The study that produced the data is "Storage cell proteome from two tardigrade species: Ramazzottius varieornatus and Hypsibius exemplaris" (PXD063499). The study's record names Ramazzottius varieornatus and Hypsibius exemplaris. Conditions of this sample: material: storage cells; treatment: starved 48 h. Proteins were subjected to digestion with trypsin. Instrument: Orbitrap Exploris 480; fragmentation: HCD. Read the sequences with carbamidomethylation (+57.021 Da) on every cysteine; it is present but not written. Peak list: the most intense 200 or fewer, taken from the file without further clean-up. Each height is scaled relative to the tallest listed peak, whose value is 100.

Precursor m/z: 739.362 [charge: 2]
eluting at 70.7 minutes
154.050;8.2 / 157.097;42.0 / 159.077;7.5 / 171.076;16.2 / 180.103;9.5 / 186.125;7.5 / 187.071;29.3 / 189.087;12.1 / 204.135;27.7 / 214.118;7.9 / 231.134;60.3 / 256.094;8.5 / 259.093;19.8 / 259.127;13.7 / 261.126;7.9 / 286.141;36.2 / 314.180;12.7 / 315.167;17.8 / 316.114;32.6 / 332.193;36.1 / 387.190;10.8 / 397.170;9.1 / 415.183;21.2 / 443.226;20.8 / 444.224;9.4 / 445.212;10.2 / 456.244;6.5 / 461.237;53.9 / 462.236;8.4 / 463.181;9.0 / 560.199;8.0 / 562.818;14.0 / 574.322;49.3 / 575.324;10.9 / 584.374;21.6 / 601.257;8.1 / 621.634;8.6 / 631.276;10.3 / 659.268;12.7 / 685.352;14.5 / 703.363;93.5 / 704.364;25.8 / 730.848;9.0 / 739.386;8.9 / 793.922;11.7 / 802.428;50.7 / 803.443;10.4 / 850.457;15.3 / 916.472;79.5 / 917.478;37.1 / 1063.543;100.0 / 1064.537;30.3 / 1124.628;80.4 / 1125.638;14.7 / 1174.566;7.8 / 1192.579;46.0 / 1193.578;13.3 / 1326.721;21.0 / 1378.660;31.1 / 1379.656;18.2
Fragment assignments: 204.135 = y2 +GK | 332.193 = y3 +Q | 461.237 = y4 +E | 574.322 = y5 +I | 703.363 = y6 +E | 802.428 = y7 +V | 916.472 = y8 +N | 1063.543 = y9 +F | 1192.579 = y10 +E | 1378.660 = y12 +GE | 157.097 = b2 +VG | 286.141 = b3 +E | 415.183 = b4 +E | 186.125 = y2-H2O | 314.180 = y3-H2O | 315.167 = y3-NH3 | 443.226 = y4-H2O | 685.352 = y6-H2O | 1174.566 = y10-H2O | 397.170 = b4-H2O | 659.268 = b6-NH3 | 387.190 = a4 | 730.848 = precursor-NH3^2+ | 159.077 = GE-CO internal | 187.071 = GE internal | 214.118 = NV internal | 259.093 = EE internal | 316.114 = GEE internal | 456.244 = NVEI internal | 463.181 = GEEF internal | 462.236 = y4 iso1 | 575.324 = y5 iso1 | 704.364 = y6 iso1 | 917.478 = y8 iso1 | 1193.578 = y10 iso1 | 1379.656 = y12 iso1
First choice: VGEEFNVEIEQGK
Certainty: 99%
Other contenders: none
Monoisotopic mass: 1476.7096 Da; Share of listed intensity explained: 71%; Bonds covered: 11 of 12; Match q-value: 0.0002; Taxon: Ramazzottius varieornatus; Observed mass: 1476.709 Da